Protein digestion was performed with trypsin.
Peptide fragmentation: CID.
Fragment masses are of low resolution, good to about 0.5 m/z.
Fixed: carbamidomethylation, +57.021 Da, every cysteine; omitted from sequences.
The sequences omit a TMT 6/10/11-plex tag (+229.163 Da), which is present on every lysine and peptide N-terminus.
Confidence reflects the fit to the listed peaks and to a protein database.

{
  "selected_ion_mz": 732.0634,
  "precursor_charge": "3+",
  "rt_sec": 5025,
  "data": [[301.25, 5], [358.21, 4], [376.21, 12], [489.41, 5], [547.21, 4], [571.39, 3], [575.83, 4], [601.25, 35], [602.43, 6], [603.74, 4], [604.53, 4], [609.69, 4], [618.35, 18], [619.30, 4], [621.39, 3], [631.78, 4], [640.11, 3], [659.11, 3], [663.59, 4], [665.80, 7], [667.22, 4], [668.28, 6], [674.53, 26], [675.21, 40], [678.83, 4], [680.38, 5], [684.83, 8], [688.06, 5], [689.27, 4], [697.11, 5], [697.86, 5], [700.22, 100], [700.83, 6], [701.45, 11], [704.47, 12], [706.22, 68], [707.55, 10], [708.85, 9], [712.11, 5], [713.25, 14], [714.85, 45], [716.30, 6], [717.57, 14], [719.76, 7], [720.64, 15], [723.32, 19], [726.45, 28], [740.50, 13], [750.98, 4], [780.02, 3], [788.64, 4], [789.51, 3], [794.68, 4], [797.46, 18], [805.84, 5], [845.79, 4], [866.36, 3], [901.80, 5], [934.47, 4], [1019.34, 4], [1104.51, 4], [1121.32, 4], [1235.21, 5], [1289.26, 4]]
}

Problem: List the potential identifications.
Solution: QQLLGGYDMLMNPQK [0.99]

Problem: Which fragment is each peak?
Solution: 376.21 y(1) | 571.39 a(3) | 601.25 y(3) | 602.43 y(3) isotope | 618.35 b(9) 2+ | 675.21 b(10) 2+ | 684.83 y(9) 2+ | 704.47 y(10)-H2O 2+ | 713.25 y(10) 2+ | 726.45 precursor-H2O 3+ | 740.50 b(11) 2+ | 797.46 b(12) 2+ | 1104.51 b(8)

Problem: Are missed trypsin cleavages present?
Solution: No site was missed.

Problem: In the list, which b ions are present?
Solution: b8, b9, b10, b11 and b12.

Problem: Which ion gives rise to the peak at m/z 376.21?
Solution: The peak at m/z 376.21 comes from y(1), that is, the last residue (K), charge 1+.